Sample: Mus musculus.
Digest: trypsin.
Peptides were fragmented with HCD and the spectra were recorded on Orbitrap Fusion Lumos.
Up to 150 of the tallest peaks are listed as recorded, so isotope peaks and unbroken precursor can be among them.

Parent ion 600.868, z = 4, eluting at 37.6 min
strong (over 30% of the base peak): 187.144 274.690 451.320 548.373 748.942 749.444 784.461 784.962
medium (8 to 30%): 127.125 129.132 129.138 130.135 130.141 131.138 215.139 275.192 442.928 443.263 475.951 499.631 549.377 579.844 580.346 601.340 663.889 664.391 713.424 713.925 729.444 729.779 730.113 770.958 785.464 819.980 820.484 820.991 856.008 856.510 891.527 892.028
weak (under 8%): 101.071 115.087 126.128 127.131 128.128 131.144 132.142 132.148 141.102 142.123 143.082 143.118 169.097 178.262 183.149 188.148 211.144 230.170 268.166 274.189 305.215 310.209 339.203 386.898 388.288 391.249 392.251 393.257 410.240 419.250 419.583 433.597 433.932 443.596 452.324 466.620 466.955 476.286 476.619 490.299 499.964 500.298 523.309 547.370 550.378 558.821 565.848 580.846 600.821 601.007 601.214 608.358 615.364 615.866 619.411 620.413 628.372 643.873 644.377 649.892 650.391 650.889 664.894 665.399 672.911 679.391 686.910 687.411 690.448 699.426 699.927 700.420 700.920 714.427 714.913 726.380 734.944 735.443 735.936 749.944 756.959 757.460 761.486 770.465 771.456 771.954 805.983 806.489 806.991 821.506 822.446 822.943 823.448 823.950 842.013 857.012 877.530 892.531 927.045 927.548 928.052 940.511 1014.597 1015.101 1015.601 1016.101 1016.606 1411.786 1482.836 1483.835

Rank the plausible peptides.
{"TIPITREEK(tmtpro)PAVAAAPK(tmtpro)": "99%"}

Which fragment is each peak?
y2 at 548.373 | a2 at 187.144 | y2^2 at 274.690 | y1 at 451.320 | reporter ion at 129.138 | b12^2 at 820.484 | y15^3 iso1 at 729.779 | y15^3 at 729.444 | y2 iso1 at 549.377 | reporter ion at 127.125 | reporter ion at 129.132 | reporter ion at 131.138 | reporter ion at 130.135 | b13^2 at 856.008 | reporter ion at 130.141 | b14^2 iso1 at 892.028 | b14^2 at 891.527 | b13^2 iso1 at 856.510 | y15^3 iso2 at 730.113 | b12^2 iso1 at 820.991 | b2 at 215.139 | y2^2 iso1 at 275.192 | b11^2 at 770.958 | reporter ion at 128.128 | y3 at 619.411 | b9^2 at 686.910 | reporter ion at 132.148 | b11^2 iso1 at 771.456 | b15^2 iso1 at 927.548 | cleaved tag at 305.215 | int PA at 169.097 | y1 iso1 at 452.324 | b15^2 at 927.045 | y4 at 690.448 | a2 iso1 at 188.148 | b14^2 iso2 at 892.531 | b9^2 iso1 at 687.411 | reporter ion at 132.142 | b13^2 iso2 at 857.012 | int IP-CO at 183.149 | reporter ion at 127.131 | reporter ion at 131.144 | y3^2 at 310.209 | int PAV at 268.166 | y5 at 761.486 | int PITREE at 726.380 | int PAVA at 339.203 | int AA at 143.082 | b11^2 iso2 at 771.954 | int PA-CO at 141.102 | b15^2 iso2 at 928.052 | int IP at 211.144 | b8 at 940.511 | reporter ion at 126.128 | y3 iso1 at 620.413 | int PAVAA at 410.240 | y2 iso2 at 550.378 | int AA-CO at 115.087

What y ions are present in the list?
y1, y2, y3, y4, y5 and y15.

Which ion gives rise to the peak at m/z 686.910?
m/z 686.910, ion b9^2, the first 9 residues (TIPITREEK), charge 2+.

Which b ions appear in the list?
b2, b8, b9, b11, b12, b13, b14 and b15.